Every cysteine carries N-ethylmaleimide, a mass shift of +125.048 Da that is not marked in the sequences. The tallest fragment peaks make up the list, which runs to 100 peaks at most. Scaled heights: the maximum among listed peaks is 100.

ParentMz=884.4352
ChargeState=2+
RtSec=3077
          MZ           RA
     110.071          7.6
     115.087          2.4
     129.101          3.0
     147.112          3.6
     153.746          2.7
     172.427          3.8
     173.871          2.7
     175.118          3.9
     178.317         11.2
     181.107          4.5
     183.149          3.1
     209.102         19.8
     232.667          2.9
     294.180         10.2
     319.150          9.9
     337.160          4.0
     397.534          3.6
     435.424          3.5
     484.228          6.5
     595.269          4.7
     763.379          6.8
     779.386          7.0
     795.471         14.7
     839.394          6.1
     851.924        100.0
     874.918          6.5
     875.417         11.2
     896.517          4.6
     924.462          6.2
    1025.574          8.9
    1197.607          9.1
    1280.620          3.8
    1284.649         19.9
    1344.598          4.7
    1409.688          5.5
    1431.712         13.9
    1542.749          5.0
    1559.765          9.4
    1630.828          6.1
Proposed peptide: HAQFSGDETPPIELAR
Match confidence: secure
Runners-up: nothing close
PTMs: none | Formula: C77H118N22O26 | Monoisotopic mass: 1766.8588 Da | Explained intensity: 37% | Bonds covered: 7 of 15 | Observed mass: 1766.856 Da | Stretches of unproven order: H1-A2, G6-E8, P10-A15
Ions assigned: imm H at 110.071 | y1 at 175.118 | a2 at 181.107 | b2 at 209.102 | b3-H2O at 319.150 | b3 at 337.160 | b4 at 484.228 | y7 at 795.471 | y8 at 896.517 | y11 at 1197.607 | y12 at 1284.649 | y13 at 1431.712 | y14-NH3 at 1542.749 | y14 at 1559.765

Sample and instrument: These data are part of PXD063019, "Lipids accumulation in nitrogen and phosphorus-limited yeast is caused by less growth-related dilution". Species in the dataset: Yarrowia lipolytica and Rhodotorula toruloides. Recorded for this sample: strain: IFO0880; material: cells; method: label-free data-dependent acquisition, Orbitrap Fusion Lumos. The digest was prepared with trypsin. MS2 fragmentation method: HCD.